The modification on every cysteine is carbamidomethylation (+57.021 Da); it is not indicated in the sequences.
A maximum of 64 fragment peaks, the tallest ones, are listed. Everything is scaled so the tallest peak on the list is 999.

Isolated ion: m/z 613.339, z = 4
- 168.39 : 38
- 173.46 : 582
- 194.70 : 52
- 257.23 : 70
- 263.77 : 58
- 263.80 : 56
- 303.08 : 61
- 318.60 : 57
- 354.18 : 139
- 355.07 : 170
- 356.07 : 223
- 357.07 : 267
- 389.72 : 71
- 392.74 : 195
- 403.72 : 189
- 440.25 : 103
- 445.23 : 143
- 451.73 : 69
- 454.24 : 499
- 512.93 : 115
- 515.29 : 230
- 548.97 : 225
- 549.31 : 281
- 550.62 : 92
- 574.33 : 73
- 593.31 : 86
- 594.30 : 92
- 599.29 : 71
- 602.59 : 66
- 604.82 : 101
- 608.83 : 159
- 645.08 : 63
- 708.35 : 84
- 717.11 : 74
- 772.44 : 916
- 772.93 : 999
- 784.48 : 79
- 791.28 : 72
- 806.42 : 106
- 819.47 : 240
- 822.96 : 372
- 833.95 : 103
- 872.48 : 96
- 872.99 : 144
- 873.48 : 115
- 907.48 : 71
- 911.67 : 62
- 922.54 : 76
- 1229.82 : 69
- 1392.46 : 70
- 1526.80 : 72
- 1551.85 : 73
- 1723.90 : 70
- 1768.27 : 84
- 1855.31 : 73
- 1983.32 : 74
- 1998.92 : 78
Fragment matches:
y4 574.33
y6 +PL 784.48
y6²⁺ 392.74
y13²⁺ 772.44
y13³⁺ 515.29
y14²⁺ +T 822.96
y14³⁺ 548.97
y15²⁺ +V 872.48
b6²⁺ 354.18
b7 +V 806.42
b7²⁺ 403.72
b8 +T 907.48
b8²⁺ 454.24
b15²⁺ 833.95
b8-H2O²⁺ 445.23
precursor-H2O⁴⁺ 608.83
y14³⁺ 13C 549.31
y13²⁺ 13C 772.93
y15²⁺ 13C 872.99
Sequence: WAHQALVTPSDHPLLPLIWQK
Confidence in the match: very likely, 90%
PTMs: none
Theoretical neutral mass: 2449.3270 Da
Matched intensity: 56%
Bonds covered: 5 of 20
Observed mass: 2449.327 Da
Stretches of unproven order: W1-L6, P9-L15, P16-L17, I18-K21

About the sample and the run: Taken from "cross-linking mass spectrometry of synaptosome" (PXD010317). Source organism: Mus musculus. The protease used was trypsin. Spectra were recorded on LTQ Orbitrap Elite using CID fragmentation.